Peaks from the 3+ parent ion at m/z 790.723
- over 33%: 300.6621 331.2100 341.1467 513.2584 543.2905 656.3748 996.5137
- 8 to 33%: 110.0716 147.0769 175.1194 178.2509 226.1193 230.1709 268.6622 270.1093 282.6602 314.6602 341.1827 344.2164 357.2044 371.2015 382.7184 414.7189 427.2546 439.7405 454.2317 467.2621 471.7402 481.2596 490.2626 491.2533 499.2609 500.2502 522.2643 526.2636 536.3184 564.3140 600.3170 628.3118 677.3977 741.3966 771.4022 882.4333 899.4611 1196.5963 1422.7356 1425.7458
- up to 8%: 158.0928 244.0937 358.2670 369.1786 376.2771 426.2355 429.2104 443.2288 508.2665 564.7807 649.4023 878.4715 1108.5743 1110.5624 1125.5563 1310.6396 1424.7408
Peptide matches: {"[TMT6plex]-NM[Oxidation]HLSGGTMAEPQDIPDGVR": "99%"}
Calculated mass: 2369.1307 Da
Intensity explained: 73%
Bond coverage: 17 of 19
Protein match: Glycine betaine methyltransferase (mtgB, Q24SP7)
Labelled peaks: 110.07 [H immonium], 158.09 [y1-NH3], 175.12 [y1], 226.12 [internal PQ], 230.17 [tag ion], 244.09 [internal QD], 270.11 [internal PDG], 314.66 [b3++], 331.21 [y3], 341.15 [internal PQD], 344.22 [b1], 369.18 [internal PDGV], 371.20 [b4++], 414.72 [b5++], 427.25 [b2-CH4SO], 429.21 [y4-NH3], 443.23 [b6++], 454.23 [internal PQDI], 471.74 [b7++], 491.25 [b2], 513.26 [b8-H2O++], 522.26 [b8++], 526.26 [y5-NH3], 543.29 [y5], 564.31 [b3-CH4SO], 600.32 [a3], 628.31 [b3], 656.37 [y6], 677.40 [b4-CH4SO], 741.40 [b4], 771.40 [y7], 878.47 [b7-CH4SO], 882.43 [y8-NH3], 899.46 [y8], 996.51 [y9], 1110.56 [b9-CH4SO], 1125.56 [y10], 1196.60 [y11], 1310.64 [b11-CH4SO]

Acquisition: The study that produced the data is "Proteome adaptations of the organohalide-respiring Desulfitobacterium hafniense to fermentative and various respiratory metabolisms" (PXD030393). The sample is from Desulfitobacterium hafniense DCB-2. Sample conditions: strain: DCB-2; material: cells; extract: OFF-Gel peptide fraction; fraction: 02. Digestion protease: trypsin. Setup: Orbitrap Fusion Lumos, HCD.